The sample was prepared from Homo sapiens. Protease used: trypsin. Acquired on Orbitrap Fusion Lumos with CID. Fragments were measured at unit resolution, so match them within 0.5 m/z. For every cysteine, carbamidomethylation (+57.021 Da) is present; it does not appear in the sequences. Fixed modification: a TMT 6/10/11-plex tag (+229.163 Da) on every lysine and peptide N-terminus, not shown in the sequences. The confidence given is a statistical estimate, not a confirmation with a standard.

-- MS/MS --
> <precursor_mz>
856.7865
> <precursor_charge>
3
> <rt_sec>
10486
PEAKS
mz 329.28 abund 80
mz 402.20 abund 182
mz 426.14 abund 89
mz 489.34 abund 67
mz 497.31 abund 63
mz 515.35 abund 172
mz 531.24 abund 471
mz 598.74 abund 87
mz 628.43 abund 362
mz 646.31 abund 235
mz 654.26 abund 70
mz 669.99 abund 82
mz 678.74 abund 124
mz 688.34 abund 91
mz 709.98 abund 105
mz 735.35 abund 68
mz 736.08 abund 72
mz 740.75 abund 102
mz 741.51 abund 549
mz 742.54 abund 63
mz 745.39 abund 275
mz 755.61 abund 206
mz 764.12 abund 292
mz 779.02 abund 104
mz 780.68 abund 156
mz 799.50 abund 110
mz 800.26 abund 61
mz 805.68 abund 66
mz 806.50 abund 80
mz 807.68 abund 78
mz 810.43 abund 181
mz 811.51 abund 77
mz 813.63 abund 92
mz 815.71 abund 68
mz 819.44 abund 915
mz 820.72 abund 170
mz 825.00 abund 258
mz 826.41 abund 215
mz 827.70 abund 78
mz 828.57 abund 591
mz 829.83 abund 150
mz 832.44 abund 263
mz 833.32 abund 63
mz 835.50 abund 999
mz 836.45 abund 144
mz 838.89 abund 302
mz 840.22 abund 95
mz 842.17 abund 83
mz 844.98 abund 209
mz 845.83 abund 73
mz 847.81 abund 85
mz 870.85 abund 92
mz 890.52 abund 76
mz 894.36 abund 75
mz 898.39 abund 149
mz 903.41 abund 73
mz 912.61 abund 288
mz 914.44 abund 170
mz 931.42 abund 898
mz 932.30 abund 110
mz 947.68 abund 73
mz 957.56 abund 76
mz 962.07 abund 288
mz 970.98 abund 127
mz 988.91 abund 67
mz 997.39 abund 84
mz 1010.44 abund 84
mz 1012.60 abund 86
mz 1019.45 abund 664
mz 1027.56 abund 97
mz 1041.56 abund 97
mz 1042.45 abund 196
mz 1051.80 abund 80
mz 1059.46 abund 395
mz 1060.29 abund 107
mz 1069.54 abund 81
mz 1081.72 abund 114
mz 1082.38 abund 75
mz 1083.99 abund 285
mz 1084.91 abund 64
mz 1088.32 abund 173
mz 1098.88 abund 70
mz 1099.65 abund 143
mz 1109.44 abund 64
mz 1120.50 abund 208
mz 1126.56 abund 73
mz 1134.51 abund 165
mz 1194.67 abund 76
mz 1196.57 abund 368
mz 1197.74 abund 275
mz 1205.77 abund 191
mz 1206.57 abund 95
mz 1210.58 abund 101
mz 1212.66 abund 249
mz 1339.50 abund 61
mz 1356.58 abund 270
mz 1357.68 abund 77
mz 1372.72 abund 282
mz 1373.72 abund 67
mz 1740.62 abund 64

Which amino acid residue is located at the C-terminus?
Arginine, symbol R.

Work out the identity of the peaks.
531.24: y_4; 646.31: y_5 +D; 745.39: y_6 +V; 931.42: y_7 +W; 1059.46: y_8 +Q; 1196.57: y_9 +H; 598.74: y_9^2; 1356.58: y_10 +C; 678.74: y_10^2; 735.35: y_11^2 +I; 779.02: y_12^2 +S; 870.85: y_14^2 +PS; 970.98: y_16^2 +IS; 1027.56: y_17^2 +I; 1134.51: y_19^2 +TL; 515.35: b_3 +ATL; 628.43: b_4 +I; 741.51: b_5 +I; 828.57: b_6 +S; 1012.60: b_8 +PS; 1099.65: b_9 +S; 1212.66: b_10 +I; 1372.72: b_11 +C; 755.61: b_12^2 +H; 819.44: b_13^2 +Q; 912.61: b_14^2 +W; 1019.45: b_16^2 +VD; 1041.56: y_8-H2O; 1042.45: y_8-NH3; 497.31: b_3-H2O; 1081.72: b_9-H2O; 1194.67: b_10-H2O; 903.41: b_14-H2O^2; 402.20: y_3 or b_2; 810.43: b_13-H2O^2 or b_6-H2O; 914.44: y_15^2 or y_7-NH3; 962.07: b_15^2 or y_16-H2O^2; 1083.99: y_18^2 or b_17^2; 742.54: b_5 13C; 932.30: y_7 13C; 1060.29: y_8 13C; 1357.68: y_10 13C; 1373.72: b_11 13C

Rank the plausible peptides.
  ATLIISPSSICHQWVDEINR: confident, 99%

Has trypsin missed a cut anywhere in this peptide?
Count: 0.

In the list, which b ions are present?
b3, b4, b5, b6, b8, b9, b10, b11, b12, b13, b14 and b16.

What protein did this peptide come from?
E3 ubiquitin-protein ligase SHPRH (SHPRH, Q149N8), residues 717 to 736.